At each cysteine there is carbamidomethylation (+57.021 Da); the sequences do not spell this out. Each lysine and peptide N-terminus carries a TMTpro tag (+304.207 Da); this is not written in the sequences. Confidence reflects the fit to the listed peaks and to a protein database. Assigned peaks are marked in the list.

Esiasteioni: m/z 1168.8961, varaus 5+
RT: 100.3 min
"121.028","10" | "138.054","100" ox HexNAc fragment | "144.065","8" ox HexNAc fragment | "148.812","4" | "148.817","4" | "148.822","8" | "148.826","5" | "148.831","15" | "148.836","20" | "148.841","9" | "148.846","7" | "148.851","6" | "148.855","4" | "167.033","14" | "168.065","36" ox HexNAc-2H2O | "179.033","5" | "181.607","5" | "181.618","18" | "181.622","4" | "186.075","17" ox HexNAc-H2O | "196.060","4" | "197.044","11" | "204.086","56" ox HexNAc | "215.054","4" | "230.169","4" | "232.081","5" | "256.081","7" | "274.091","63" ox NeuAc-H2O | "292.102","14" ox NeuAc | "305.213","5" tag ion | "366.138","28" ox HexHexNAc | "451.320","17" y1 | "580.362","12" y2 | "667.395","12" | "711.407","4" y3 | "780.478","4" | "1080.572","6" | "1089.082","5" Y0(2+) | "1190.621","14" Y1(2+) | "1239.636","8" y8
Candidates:
1. AFNSTLPTMAQMEK, glycosylated (about 3663 Da of glycan, composition uncertain), 0.90
Observed mass: 5839.444 Da

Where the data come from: Taxon: Homo sapiens. Recorded for this sample: strain: RPE1; material: cells; tmt mix: wild type and Cdh1 mutant, barasertib and untreated. Digestion of the proteins employed trypsin. The instrument was Orbitrap Eclipse, and the fragmentation method was HCD.